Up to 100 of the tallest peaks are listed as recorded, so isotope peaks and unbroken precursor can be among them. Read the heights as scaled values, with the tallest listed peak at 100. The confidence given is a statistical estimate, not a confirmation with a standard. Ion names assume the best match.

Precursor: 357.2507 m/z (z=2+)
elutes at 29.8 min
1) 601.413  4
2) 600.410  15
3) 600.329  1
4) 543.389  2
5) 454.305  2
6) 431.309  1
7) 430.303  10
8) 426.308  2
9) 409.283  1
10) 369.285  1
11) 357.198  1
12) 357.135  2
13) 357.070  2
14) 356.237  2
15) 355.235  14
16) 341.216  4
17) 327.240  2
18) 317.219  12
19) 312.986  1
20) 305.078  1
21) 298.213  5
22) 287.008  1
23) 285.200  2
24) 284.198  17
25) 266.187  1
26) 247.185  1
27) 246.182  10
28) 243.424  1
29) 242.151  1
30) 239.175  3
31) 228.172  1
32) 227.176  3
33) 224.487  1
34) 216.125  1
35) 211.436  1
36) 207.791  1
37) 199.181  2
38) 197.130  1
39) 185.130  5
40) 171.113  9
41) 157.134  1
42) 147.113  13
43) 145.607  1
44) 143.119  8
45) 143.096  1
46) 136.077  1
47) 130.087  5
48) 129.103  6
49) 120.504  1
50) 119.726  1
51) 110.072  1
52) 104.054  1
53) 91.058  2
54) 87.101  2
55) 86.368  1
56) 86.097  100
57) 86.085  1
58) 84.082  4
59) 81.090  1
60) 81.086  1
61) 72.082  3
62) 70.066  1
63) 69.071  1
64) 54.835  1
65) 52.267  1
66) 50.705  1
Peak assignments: 147.113 (y1+), 246.182 (y2+), 317.219 (y3+), 430.303 (y4+), 543.389 (y5+), 600.410 (y6+), 171.113 (b2+), 284.198 (b3+), 129.103 (y1-H2O+), 130.087 (y1-NH3+), 228.172 (y2-H2O+), 266.187 (b3-H2O+), 143.119 (a2+), 157.134 (int LA-CO), 185.130 (int LA), 199.181 (int IL-CO), 227.176 (int IL), 298.213 (int ILA), 355.235 (int GILA), 72.082 (imm. V), 84.082 (imm. K-NH3), 86.097 (imm. L/I), 87.101 (imm. L/I iso1), 247.185 (y2+ iso1), 285.200 (b3+ iso1), 356.237 (int GILA iso1), 431.309 (y4+ iso1), 601.413 (y6+ iso1)
First choice: LGILAVK, 99%
Theoretical neutral mass: 712.4847 Da | Precursor mass error: +3.0 ppm | Bonds covered: 6 of 6 | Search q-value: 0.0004 | From protein: T-complex protein 1 subunit delta (SMACR_00605, A0A8S8ZHD3) | Taxon: Sordaria macrospora | Stretches of unproven order: none

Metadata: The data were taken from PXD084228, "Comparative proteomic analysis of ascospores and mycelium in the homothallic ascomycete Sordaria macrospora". The origin of the sample is Sordaria macrospora. Sample conditions: genotype: wild type; medium: SWG medium. Digestion enzyme: trypsin. Peptides were fragmented with HCD and the spectra were recorded on Q Exactive HF.